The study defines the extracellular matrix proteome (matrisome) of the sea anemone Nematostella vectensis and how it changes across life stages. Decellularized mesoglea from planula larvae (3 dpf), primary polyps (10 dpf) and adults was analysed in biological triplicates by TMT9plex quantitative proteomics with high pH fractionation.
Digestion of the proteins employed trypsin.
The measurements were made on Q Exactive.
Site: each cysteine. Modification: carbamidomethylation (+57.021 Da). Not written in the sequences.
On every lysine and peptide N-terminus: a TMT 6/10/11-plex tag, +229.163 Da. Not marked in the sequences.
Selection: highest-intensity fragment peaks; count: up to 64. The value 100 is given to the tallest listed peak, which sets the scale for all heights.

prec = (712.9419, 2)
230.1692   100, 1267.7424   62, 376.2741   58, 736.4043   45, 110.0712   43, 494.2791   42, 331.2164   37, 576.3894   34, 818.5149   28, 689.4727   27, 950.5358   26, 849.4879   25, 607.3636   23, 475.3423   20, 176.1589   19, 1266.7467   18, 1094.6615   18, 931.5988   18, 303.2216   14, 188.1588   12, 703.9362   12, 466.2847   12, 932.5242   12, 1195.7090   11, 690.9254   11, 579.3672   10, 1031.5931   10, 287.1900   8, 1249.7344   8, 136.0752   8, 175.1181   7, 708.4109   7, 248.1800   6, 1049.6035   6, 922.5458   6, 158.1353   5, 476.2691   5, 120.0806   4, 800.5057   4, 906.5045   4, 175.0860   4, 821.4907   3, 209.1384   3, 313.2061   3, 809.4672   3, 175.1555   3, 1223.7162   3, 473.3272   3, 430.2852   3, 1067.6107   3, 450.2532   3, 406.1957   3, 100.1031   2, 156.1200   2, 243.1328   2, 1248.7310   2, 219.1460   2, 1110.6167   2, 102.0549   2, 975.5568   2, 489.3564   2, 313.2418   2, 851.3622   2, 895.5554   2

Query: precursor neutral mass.
1423.869 Da, which is the difference m/z − 1.00728 multiplied by 2.

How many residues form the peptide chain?
8 residues in total.

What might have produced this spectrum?
TYIELTVK (confidence 99%)

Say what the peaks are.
{"immonium E": 102.0549, "immonium Y": 136.0752, "cleaved tag": 230.1692, "internal IE": 243.1328, "a1": 303.2216, "b1": 331.2164, "y1": 376.2741, "internal YIE": 406.1957, "a2": 466.2847, "y2": 475.3423, "b2-H2O": 476.2691, "b2": 494.2791, "y3": 576.3894, "a3": 579.3672, "b3": 607.3636, "y4": 689.4727, "precursor-H2O++": 703.9362, "a4": 708.4109, "b4": 736.4043, "y5-H2O": 800.5057, "y5": 818.5149, "a5": 821.4907, "b5": 849.4879, "a6": 922.5458, "y6": 931.5988, "b6-H2O": 932.5242, "b6": 950.5358, "b7-H2O": 1031.5931, "b7": 1049.6035, "y7": 1094.6615}

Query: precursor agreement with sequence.
Since the calculated m/z is 712.9419, the error works out to 0.0 ppm.

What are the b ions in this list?
b1, b2, b3, b4, b5, b6 and b7.

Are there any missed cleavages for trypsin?
No missed cleavages.

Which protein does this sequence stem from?
Protein SSUH2 homolog (NEMVEDRAFT_v1g100491, A7S166), residues 181 to 188.